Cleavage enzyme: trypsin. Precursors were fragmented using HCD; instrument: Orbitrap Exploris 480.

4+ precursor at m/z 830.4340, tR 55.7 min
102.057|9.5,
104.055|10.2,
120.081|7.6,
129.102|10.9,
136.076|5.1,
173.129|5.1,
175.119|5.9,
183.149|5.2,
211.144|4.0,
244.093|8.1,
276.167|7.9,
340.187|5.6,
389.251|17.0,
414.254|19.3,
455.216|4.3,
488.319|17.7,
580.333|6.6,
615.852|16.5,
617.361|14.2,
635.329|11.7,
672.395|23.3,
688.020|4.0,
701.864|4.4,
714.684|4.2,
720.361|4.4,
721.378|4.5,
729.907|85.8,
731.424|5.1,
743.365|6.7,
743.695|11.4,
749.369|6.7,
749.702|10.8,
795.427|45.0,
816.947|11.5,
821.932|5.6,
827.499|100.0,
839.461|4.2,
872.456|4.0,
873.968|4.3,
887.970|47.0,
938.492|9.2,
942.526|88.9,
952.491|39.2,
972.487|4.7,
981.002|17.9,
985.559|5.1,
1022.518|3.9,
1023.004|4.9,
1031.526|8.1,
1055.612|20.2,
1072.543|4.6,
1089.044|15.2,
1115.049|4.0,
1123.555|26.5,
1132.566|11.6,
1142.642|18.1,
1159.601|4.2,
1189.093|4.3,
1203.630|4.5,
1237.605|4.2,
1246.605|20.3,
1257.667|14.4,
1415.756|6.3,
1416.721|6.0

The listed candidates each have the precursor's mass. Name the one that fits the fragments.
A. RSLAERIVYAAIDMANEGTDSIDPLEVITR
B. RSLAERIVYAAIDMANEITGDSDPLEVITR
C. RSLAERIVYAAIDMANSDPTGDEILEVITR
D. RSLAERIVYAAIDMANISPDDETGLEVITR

Choice A (RSLAERIVYAAIDMANEGTDSIDPLEVITR). The number of matched b and y ions is 25 for A, 19 for B, 11 for C and 12 for D.

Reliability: 0.99
Fragment assignments: 102.057 imm(E) | 104.055 imm(M) | 136.076 imm(Y) | 175.119 y1 | 183.149 internal PL-CO | 211.144 internal PL | 244.093 internal NE | 276.167 y2 | 340.187 internal PLE | 389.251 y3 | 414.254 y7++ | 455.216 internal DPLE | 488.319 y4 | 580.333 b10++ | 615.852 b11++ | 617.361 y5 | 635.329 b17+++ | 672.395 b12++ | 688.020 b19+++ | 729.907 b13++ | 795.427 b14++ | 827.499 y7 | 887.970 b16++ | 942.526 y8 | 952.491 b17++ | 972.487 b18-NH3++ | 981.002 b18++ | 1022.518 b19-H2O++ | 1023.004 b19-NH3++ | 1031.526 b19++ | 1055.612 y9 | 1089.044 b20++ | 1123.555 b21-H2O++ | 1142.642 y10 | 1189.093 b22++ | 1237.605 b23-H2O++ | 1246.605 b23++ | 1257.667 y11